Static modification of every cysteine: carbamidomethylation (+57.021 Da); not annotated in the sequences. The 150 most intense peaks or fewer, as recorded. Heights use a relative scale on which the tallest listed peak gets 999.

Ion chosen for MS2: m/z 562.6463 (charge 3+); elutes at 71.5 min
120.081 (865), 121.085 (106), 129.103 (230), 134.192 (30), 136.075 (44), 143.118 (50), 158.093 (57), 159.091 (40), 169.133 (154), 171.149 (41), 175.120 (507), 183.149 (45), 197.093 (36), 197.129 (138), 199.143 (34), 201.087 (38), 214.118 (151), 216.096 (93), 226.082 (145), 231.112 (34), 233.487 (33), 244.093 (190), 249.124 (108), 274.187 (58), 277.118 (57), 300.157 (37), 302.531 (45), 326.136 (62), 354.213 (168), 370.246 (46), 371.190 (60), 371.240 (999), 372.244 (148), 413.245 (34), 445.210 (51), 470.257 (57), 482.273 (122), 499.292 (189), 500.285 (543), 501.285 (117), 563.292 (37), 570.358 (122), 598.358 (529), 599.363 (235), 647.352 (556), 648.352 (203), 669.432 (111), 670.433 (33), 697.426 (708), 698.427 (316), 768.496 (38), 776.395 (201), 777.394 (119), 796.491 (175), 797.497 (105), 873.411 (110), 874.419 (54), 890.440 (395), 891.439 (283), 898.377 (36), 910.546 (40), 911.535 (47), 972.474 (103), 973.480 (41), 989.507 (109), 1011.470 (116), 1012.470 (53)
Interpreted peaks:
ion	m/z
F immonium	120.081
F immonium M+1	121.085
y1-17	158.093
int. PV-28	169.133
int. VV-28	171.149
y1	175.120
int. PV	197.129
int. VV	199.143
int. AE	201.087
int. VN	214.118
int. NE-28	216.096
int. NE-18	226.082
int. NE	244.093
int. EF-28	249.124
y2	274.187
int. EF	277.118
int. AEV	300.157
y3-17	354.213
b4	370.246
y3	371.240
y3 M+1	372.244
y4-18	482.273
b5	499.292
y4	500.285
y4 M+1	501.285
a6	570.358
b6	598.358
b6 M+1	599.363
y5	647.352
y5 M+1	648.352
a7	669.432
a7 M+1	670.433
b7	697.426
b7 M+1	698.427
a8	768.496
y6	776.395
y6 M+1	777.394
b8	796.491
b8 M+1	797.497
y7-17	873.411
y7-17 M+1	874.419
y7	890.440
y7 M+1	891.439
b9	910.546
y8-17	972.474
y8-17 M+1	973.480
y8	989.507
Leading candidate: KGLAEVVVNEFEPVR
Probability correct: 0.99
Formula: C76H124N20O23 | Share of listed intensity explained: 89% | Backbone bonds with an ion: 11 of 14 | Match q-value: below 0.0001 | Observed mass: 1684.917 Da | Stretches of unproven order: K1-A4

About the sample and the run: Sample source (organism): Microbacterium sp. Conditions of this sample: strain: HG3. Digestion was done with trypsin. What were the spectra measured on? Q Exactive HF.